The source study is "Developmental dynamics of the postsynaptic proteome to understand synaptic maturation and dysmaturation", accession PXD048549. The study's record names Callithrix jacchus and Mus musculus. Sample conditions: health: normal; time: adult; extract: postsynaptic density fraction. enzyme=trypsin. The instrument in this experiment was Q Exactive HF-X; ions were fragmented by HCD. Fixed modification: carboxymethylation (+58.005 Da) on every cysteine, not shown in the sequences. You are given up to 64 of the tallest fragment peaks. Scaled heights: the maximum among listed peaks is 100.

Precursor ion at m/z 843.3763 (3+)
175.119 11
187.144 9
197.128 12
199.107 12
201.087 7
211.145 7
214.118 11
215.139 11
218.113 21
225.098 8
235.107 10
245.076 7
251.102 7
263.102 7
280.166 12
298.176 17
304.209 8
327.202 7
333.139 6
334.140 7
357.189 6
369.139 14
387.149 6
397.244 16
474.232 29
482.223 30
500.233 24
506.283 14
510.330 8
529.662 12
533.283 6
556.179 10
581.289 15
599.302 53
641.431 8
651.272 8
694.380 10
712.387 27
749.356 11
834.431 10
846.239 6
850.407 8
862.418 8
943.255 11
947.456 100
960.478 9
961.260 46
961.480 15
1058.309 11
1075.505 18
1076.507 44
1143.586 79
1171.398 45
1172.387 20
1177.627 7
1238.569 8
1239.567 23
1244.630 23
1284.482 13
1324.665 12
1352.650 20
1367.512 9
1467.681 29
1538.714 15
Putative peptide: CDAHACEDPLITPVPTSENPFR - confident
Modifications: only the fixed ones | Formula: C107H162N28O39S2 | Calculated mass: 2527.0995 Da | Mass error: +3.0 ppm | Matched intensity: 42% | Cleavages seen: 12 of 21 | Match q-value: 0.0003 | Protein's organism: Mus musculus | Cleavage: one end was not made by the enzyme | Stretches of unproven order: C1-A5, C6-E7, P13-V14, S17-E18, N19-F21
Labelled peaks:
| m/z | ion |
|---|---|
| 175.119 | y1 |
| 533.283 | y4 |
| 749.356 | y6 |
| 850.407 | y7 |
| 947.456 | y8 |
| 474.232 | y8 2+ |
| 1143.586 | y10 |
| 1244.630 | y11 |
| 556.179 | b5 |
| 846.239 | b7 |
| 961.260 | b8 |
| 1058.309 | b9 |
| 529.662 | b9 2+ |
| 1171.398 | b10 |
| 1284.482 | b11 |
| 943.255 | b8-H2O |
| 1367.512 | b12-H2O |
| 280.166 | internal TPV-H2O |
| 298.176 | internal TPV |